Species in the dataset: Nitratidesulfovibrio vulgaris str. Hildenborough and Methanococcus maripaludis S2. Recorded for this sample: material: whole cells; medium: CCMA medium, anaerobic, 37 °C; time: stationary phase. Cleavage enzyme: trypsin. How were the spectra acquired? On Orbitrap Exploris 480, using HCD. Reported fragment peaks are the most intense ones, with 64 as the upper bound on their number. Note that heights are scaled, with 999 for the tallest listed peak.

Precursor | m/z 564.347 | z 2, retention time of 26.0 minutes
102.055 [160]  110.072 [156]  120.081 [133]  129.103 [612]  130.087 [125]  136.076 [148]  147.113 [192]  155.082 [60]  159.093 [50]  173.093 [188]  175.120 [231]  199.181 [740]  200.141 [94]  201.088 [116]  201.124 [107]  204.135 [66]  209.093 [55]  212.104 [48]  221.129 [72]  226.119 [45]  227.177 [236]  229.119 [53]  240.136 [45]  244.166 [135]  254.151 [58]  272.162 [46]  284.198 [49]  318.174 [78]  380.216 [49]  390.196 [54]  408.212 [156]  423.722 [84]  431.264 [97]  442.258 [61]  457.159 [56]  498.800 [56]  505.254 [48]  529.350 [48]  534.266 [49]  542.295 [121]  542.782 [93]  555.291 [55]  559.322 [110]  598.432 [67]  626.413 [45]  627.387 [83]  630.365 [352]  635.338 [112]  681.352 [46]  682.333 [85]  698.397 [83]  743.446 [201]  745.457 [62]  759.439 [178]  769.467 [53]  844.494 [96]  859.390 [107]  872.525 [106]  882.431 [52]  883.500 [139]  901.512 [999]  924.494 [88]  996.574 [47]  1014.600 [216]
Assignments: 147.113 -> y1 +K; 204.135 -> y2 +G; 431.264 -> y4 +NL; 559.322 -> y5 +Q; 630.365 -> y6 +A; 743.446 -> y7 +L; 844.494 -> y8 +T; 901.512 -> y9 +G; 1014.600 -> y10 +L; 227.177 -> b2 +IL; 284.198 -> b3 +G; 129.103 -> y1-H2O; 130.087 -> y1-NH3; 542.295 -> y5-NH3; 883.500 -> y9-H2O; 442.258 -> y9-H2O++; 498.800 -> y10-H2O++; 199.181 -> a2; 254.151 -> int. LGT-H2O; 272.162 -> int. LGT
Best hit: ILGTLAQNLGK
Confidence in the match: 99%
Modifications: none; Elemental formula: C50H90N14O15; Monoisotopic mass: 1126.6710 Da; Intensity explained: 54%; Bonds covered: 9 of 10; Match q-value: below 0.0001; From protein: Indolepyruvate oxidoreductase subunit beta 2 (iorB2, Q6LZB5); Precursor neutral mass: 1126.679 Da; Residues whose order the peaks leave open: N8-L9